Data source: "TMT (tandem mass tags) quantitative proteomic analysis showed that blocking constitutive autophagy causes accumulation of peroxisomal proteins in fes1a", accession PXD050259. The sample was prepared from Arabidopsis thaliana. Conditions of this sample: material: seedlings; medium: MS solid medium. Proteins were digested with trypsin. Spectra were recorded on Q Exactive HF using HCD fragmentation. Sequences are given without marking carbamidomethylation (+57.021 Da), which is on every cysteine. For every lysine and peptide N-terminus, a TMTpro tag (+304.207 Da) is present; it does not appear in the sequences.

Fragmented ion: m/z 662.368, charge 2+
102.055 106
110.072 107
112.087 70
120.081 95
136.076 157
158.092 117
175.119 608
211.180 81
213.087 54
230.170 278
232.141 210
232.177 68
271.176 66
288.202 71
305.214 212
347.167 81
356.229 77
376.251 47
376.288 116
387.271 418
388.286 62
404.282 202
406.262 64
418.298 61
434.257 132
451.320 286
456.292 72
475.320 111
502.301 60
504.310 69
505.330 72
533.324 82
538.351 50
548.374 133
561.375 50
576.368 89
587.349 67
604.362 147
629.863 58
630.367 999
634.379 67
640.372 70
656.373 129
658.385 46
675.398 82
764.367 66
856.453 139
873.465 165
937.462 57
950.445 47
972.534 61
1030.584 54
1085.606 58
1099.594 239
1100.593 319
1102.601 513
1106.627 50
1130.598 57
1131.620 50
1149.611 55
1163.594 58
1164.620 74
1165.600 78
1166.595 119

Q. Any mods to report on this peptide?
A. Yes (oxidation on M5).

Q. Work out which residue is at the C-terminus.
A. Arginine, written R.

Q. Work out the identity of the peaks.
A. Imm-E = 102.06, Imm-R-NH3 = 112.09, y1-NH3 = 158.09, y1 = 175.12, y2-NH3 = 271.18, y2 = 288.20, intact tag = 305.21, a1 = 376.29, y3 = 387.27, b1 = 404.28, b2 = 475.32, y4 = 502.30, a3 = 576.37, b3 = 604.36, parent-CH4SO 2+ = 630.37, y6-CH4SO = 656.37, b4 = 675.40, y8-CH4SO = 856.45, b6-CH4SO = 873.47, b6 = 937.46, b7-CH4SO = 972.53, b8 = 1149.61

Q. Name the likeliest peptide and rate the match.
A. VAEAM[Oxidation]DVLR (0.99)

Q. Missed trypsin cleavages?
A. No missed sites.

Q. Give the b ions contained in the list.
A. b1, b2, b3, b4, b6 and b8.

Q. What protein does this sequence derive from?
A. Polyadenylate-binding protein 2 (PAB2, P42731), residues 604 to 612; it is shared, with other genes numbering 1.